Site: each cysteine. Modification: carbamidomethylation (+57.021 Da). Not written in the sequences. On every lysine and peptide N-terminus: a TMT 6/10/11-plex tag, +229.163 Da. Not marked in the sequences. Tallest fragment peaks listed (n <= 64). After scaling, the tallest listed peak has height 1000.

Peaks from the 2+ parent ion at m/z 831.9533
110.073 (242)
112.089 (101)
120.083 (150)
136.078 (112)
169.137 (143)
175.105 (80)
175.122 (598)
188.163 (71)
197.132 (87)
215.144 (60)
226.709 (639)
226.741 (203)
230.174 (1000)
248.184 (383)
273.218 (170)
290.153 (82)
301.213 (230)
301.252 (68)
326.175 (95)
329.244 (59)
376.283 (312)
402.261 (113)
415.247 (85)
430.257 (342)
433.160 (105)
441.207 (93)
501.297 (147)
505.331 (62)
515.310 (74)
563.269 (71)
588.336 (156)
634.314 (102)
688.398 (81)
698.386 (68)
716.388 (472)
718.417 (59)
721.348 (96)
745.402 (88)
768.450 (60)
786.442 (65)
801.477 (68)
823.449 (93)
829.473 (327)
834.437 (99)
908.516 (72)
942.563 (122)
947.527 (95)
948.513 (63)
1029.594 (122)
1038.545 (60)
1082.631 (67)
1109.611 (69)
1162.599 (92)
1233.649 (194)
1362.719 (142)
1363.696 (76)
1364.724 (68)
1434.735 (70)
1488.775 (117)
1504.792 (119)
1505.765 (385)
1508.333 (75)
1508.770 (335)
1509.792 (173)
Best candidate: AEASQIISALCDR (99%)
Elemental formula: C66[13C]4H120N19[15N]O24S; Error: +18.7 ppm; Share of listed intensity explained: 53%; Cleavages seen: 11 of 12; Observed mass: 1661.892 Da; Order taken from the database: L10-C11
Fragment matches: {"175.122": "y1+", "290.153": "y2+", "563.269": "y4+", "634.314": "y5+", "721.348": "y6+", "834.437": "y7+", "947.527": "y8+", "1162.599": "y10+", "1233.649": "y11+", "1362.719": "y12+", "301.213": "b1+", "430.257": "b2+", "501.297": "b3+", "588.336": "b4+", "716.388": "b5+", "829.473": "b6+", "942.563": "b7+", "1029.594": "b8+", "1488.775": "b12+", "433.160": "y3-NH3+", "698.386": "b5-H2O+", "1082.631": "b9-H2O+", "273.218": "a1+", "402.261": "a2+", "688.398": "a5+", "801.477": "a6+", "823.449": "p-NH3++", "112.089": "Imm-R-NH3", "230.174": "intact tag"}

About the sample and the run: Species of origin: Arabidopsis thaliana. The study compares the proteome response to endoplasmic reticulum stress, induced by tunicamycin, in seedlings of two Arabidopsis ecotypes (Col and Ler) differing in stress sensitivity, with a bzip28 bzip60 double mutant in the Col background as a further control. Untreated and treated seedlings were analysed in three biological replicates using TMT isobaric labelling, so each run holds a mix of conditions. Sample conditions: material: whole seedlings. Proteolysis was carried out with trypsin. The peptide ions were fragmented by HCD; the mass spectrometer was Q Exactive.